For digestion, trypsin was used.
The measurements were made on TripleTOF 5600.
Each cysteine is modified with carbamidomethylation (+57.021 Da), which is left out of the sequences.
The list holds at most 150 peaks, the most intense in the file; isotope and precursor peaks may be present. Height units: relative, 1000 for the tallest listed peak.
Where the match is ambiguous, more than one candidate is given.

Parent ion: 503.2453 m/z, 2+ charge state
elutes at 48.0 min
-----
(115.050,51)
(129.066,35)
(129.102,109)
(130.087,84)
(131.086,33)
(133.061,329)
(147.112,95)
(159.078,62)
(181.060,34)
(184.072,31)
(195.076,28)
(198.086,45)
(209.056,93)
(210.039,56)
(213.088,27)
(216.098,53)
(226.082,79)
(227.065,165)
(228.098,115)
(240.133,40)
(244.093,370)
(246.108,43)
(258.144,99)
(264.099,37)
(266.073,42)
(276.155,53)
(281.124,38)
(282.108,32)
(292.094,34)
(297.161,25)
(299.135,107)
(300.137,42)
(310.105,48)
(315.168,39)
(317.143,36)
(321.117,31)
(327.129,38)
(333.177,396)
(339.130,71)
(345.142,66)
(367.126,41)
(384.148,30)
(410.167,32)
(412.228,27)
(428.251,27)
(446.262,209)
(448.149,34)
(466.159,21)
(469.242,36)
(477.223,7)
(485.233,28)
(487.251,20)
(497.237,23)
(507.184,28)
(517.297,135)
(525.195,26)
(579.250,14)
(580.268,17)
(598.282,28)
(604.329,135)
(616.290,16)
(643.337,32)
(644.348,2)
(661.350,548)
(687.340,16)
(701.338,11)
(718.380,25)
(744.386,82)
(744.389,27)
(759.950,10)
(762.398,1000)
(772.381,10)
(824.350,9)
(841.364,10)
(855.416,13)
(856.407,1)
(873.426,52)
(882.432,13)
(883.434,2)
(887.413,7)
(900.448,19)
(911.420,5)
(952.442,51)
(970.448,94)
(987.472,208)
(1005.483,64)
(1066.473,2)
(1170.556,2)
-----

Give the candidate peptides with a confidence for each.
1. DQTGSALGEK, near certain, 99%

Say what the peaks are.
129.10 → y1-H2O
130.09 → y1-NH3
147.11 → y1
159.08 → int(TG)
216.10 → a2
226.08 → b2-H2O
227.07 → b2-NH3
228.10 → int(TGS-H2O)
244.09 → b2
246.11 → int(TGS)
258.14 → y2-H2O
276.16 → y2
315.17 → y3-H2O
317.14 → a3
327.13 → b3-H2O
333.18 → y3
345.14 → b3
384.15 → b4-H2O
428.25 → y4-H2O
446.26 → y4
517.30 → y5
604.33 → y6
643.34 → y7-H2O
661.35 → y7
744.39 → y8-H2O
762.40 → y8
841.36 → b9-H2O
873.43 → y9-NH3
1005.48 → prec

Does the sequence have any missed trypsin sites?
Zero missed sites.

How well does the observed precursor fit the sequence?
Taking 503.2460 as the calculated m/z, the error equals -1.4 ppm.

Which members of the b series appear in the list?
b2 and b3.

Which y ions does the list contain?
y1, y2, y3, y4, y5, y6, y7 and y8.